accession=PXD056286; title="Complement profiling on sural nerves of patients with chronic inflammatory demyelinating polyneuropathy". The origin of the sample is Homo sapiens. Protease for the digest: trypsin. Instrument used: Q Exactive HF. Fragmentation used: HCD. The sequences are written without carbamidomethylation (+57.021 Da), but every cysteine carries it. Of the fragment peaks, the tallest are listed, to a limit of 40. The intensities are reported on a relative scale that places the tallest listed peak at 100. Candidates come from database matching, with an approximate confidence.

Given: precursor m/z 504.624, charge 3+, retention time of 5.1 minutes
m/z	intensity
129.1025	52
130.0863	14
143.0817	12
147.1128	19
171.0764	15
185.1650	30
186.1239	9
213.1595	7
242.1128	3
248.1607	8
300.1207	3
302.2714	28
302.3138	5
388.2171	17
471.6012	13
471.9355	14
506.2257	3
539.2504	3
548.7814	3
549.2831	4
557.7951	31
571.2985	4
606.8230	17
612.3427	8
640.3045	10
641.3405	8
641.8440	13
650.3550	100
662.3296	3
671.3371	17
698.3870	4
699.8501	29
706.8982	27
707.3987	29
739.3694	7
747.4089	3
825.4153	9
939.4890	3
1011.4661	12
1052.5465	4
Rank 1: VLGKPRQEELNTK
Confidence in the match: probable
Mods: none; Calculated mass: 1510.8467 Da; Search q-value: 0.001; Source protein: Myosin light chain 3 (MYL3, P08590); Position in protein: 95-107; Species: Homo sapiens
Peak identities: 147.11 is y1 | 248.16 is y2 | 557.80 is y9++ | 650.36 is y11++ | 706.90 is y12++ | 471.60 is y12+++ | 213.16 is b2 | 129.10 is y1-H2O | 130.09 is y1-NH3 | 549.28 is y9-NH3++ | 641.84 is y11-NH3++ | 698.39 is y12-NH3++ | 185.17 is a2 | 186.12 is internal GK | 640.30 is internal PRQEE | 471.94 is y12+++ 13C | 707.40 is y12++ 13C